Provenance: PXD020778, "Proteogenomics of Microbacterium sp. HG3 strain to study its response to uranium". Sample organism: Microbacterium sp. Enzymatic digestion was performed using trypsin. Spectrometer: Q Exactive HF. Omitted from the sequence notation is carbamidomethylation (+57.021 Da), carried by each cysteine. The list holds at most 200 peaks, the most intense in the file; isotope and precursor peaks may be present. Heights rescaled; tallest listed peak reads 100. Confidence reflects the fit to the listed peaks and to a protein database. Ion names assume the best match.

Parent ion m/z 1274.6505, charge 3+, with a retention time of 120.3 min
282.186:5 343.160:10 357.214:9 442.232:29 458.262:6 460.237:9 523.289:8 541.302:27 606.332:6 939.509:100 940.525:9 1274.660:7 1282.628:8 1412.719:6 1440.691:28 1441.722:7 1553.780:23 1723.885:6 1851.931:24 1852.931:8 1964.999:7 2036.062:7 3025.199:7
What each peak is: 606.332: y6 | 939.509: y9 +PHV | 1282.628: y14 | 1440.691: y16 +GT | 1553.780: y17 +L | 1723.885: y19 +AV | 1851.931: y21 +GA | 2036.062: y23 +AL | 357.214: b4 | 458.262: b5 +T | 541.302: b6-H2O | 1852.931: y21 M+1
Call: SAVVTTPMITEADIDEIALGAAVLGTGGGGDPHVGSLMAK [probable]
Mods: none
Formula: C164H273N43O57S2
Calculated mass: 3820.9227 Da
Mass error: +1.8 ppm
Share of listed intensity explained: 71%
Precursor neutral mass: 3820.930 Da